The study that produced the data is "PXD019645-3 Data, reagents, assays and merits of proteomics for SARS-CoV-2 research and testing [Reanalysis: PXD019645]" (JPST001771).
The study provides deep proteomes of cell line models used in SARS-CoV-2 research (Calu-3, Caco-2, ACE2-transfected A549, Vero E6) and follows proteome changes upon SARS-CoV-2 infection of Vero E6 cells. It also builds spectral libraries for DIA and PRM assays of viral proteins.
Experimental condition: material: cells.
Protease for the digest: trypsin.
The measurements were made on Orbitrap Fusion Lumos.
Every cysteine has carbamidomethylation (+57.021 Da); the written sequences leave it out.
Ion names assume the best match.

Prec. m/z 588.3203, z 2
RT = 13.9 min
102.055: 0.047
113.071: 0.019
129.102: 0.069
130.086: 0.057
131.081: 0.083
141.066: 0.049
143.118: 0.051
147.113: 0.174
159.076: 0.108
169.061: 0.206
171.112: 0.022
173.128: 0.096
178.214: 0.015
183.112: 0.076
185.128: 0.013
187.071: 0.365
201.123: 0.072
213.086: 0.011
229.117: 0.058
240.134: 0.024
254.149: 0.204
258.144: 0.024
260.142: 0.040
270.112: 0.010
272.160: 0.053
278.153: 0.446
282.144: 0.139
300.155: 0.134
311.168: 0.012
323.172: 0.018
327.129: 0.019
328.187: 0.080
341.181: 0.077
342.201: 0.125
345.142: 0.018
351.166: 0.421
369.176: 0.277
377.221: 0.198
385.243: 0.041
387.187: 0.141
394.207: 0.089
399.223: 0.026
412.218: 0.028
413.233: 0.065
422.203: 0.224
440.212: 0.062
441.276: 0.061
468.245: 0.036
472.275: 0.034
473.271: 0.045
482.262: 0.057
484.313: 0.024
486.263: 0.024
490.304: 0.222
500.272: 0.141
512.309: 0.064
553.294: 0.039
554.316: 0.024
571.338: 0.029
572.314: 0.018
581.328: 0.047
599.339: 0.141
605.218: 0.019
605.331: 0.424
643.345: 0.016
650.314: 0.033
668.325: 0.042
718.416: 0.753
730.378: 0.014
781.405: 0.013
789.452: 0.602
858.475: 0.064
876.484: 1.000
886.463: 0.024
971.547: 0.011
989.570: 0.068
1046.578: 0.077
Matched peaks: 102.055 a(1), 129.102 y(1)-H2O, 130.086 y(1)-NH3, 143.118 int(GL-CO), 147.113 y(1), 159.076 a(2), 169.061 b(2)-H2O, 171.112 int(GL), 173.128 int(LS-CO), 183.112 int(LS-H2O), 185.128 int(AL), 187.071 b(2), 201.123 int(LS), 229.117 int(LD), 240.134 int(GLS-H2O), 258.144 int(GLS), 260.142 y(2)-H2O, 272.160 a(3), 278.153 y(2), 282.144 b(3)-H2O, 300.155 b(3), 328.187 int(DLV), 342.201 int(LDL), 369.176 b(4)-H2O, 377.221 y(3), 385.243 int(LSAL), 387.187 b(4), 440.212 b(5)-H2O, 490.304 y(4), 553.294 b(6)-H2O, 605.331 y(5), 668.325 b(7)-H2O, 718.416 y(6), 781.405 b(8)-H2O, 789.452 y(7), 858.475 y(8)-H2O, 876.484 y(8), 989.570 y(9)
First choice: EGLSALDLVMK
Match confidence: 99%
Modified residues: none | Elemental formula: C51H90N12O17S | Share of listed intensity explained: 73% | Measured neutral mass: 1174.626 Da | Order not shown by the fragments: E1-G2